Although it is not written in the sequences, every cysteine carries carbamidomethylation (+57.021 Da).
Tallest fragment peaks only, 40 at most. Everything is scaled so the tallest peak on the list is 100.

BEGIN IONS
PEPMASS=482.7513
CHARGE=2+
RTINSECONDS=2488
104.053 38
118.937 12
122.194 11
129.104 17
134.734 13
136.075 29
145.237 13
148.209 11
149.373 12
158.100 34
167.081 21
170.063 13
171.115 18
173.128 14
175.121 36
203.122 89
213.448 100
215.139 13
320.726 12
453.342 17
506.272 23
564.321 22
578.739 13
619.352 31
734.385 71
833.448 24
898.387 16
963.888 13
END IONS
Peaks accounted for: {"175.121": "y(1) +R", "506.272": "y(4) +MIS", "619.352": "y(5) +L", "734.385": "y(6) +D", "833.448": "y(7) +V", "203.122": "a(2)", "104.053": "Imm-M"}
Putative peptide: MVDLMISR (99%)
Chemical formula: C40H73N11O12S2
Calculated monoisotopic mass: 963.4882 Da
Mass error: -0.1 ppm
Intensity explained: 42%
Cleavages seen: 5 of 7
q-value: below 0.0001
Source protein: ATP-dependent Clp protease ATP-binding subunit ClpC1 (clpC1, P9WPC9)
Residues: 730-737
Taxon: Mycobacterium tuberculosis
Order not shown by the fragments: M5-S7

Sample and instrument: Sample origin: Mycobacterium tuberculosis. Experimental condition: material: cells; medium: Middlebrook 7H9 with OADC; extract: whole-cell lysate, in-gel trypsin digest. The proteins underwent trypsin digestion. Measurements were performed with Q Exactive as the instrument.